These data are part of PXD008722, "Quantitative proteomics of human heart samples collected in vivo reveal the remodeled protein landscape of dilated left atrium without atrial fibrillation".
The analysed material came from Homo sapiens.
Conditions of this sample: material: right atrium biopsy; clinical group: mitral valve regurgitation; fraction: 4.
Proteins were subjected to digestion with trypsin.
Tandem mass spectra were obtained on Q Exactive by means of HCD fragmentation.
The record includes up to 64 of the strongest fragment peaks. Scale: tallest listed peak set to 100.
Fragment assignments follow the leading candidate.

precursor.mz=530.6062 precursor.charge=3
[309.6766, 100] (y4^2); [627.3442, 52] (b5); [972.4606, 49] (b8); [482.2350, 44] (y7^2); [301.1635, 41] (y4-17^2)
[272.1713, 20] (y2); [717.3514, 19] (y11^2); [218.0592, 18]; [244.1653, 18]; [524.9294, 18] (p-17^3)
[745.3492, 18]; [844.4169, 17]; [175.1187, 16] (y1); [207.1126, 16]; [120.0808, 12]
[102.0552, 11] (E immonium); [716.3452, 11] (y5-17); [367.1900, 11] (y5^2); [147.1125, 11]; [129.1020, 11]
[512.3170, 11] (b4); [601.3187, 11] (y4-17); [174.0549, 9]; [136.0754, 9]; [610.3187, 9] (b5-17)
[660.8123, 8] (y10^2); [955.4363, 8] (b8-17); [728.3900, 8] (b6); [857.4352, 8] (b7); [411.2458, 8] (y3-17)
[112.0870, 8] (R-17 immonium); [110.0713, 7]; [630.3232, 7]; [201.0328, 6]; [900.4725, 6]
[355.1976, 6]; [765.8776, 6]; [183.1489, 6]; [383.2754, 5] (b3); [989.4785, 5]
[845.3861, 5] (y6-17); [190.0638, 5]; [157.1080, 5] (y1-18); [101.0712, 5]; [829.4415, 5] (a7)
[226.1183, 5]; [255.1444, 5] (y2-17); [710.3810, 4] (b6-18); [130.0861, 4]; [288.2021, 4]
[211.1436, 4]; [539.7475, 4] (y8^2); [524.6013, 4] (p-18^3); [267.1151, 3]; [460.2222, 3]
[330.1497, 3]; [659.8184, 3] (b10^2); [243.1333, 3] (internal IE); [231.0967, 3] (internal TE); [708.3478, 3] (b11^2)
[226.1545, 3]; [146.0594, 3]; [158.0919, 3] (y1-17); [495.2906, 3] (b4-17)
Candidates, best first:
1. RLIEDTEDW[+3.9949]RPR (strong, 90%)
Modified residues: oxidation to kynurenine on W9
Calculated mass: 1588.7958 Da
Precursor mass error: +0.6 ppm
Matched intensity: 70%
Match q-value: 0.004
Protein's organism: Homo sapiens